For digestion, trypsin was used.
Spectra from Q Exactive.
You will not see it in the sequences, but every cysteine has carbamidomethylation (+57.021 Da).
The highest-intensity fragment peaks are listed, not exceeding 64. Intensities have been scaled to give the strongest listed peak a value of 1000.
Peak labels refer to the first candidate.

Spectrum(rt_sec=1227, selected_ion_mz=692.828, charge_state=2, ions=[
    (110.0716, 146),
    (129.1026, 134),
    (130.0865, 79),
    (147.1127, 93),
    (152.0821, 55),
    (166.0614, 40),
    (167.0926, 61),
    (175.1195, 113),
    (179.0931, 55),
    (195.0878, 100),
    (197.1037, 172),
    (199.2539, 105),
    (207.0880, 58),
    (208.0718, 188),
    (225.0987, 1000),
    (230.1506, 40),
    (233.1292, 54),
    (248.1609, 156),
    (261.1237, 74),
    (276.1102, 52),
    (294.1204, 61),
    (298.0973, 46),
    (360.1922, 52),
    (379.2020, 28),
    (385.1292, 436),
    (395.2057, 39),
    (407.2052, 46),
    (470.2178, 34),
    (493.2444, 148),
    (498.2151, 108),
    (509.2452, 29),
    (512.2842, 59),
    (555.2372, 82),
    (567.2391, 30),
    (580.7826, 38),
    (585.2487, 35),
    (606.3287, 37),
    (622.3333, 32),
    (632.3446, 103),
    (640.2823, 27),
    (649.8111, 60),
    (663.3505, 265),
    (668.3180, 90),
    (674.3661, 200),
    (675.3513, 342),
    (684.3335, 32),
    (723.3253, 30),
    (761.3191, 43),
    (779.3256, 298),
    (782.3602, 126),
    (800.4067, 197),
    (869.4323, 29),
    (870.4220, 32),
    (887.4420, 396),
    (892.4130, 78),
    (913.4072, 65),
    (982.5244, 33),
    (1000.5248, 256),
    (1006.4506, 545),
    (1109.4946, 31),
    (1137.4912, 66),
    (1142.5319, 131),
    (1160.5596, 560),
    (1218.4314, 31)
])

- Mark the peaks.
  b2 (225.10), y10 (1160.56), b9 (1006.45), b3 (385.13), y8 (887.44), b7 (779.33), y6 (663.35), y9 (1000.52), y7 (800.41), a2 (197.10), y2 (248.16), y4 (493.24), immonium H (110.07), y1-18 (129.10), b4 (498.22), int(HG) (195.09), y1 (147.11), y1-17 (130.09), b8 (892.41), b10 (1137.49), int(HG-28) (167.09), b2-18 (207.09), int(HC) (298.10), b7-18 (761.32), y2-18 (230.15), int(ISHG) (395.21), y10^2 (580.78), y5 (606.33), b5 (585.25), a4 (470.22), y9-18 (982.52), y8-17 (870.42), a10 (1109.49), b5-18 (567.24), y8-18 (869.43), y3 (379.20)

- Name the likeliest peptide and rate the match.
  SHCISHGINMTK
Chance of being right: 0.99

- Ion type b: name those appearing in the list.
  b2, b3, b4, b5, b7, b8, b9 and b10.

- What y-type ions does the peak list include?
  y1, y2, y3, y4, y5, y6, y7, y8, y9 and y10.

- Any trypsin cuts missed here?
  None.